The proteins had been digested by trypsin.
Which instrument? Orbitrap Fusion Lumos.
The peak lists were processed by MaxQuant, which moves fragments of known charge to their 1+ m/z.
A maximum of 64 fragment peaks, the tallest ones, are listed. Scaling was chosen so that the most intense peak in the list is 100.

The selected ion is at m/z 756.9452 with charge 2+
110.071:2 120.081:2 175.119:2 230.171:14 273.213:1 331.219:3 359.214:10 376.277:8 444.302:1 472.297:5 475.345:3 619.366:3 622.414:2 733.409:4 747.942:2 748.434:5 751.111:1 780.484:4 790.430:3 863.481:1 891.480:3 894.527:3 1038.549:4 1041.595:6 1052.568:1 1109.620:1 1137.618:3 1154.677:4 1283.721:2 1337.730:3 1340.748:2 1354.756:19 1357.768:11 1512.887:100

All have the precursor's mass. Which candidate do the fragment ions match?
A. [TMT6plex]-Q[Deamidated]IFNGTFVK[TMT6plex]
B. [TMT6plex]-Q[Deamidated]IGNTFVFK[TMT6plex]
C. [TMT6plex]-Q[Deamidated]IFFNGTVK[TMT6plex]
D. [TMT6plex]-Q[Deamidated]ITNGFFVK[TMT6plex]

Which one? A, [TMT6plex]-Q[Deamidated]IFNGTFVK[TMT6plex]. Matching the b and y ions to the spectrum gives 15 for A, 8 for B, 10 for C and 10 for D.

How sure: confident
Peaks accounted for: 376.28: y1, 475.35: y2, 622.41: y3, 780.48: y5, 894.53: y6, 1041.60: y7, 1154.68: y8, 359.21: b1, 472.30: b2, 619.37: b3, 733.41: b4, 790.43: b5, 891.48: b6, 1038.55: b7, 1137.62: b8, 331.22: a1, 444.30: a2, 863.48: a6, 1109.62: a8, 747.94: precursor-H2O^2, 748.43: precursor-NH3^2, 1512.89: precursor, 120.08: imm(F), 230.17: intact tag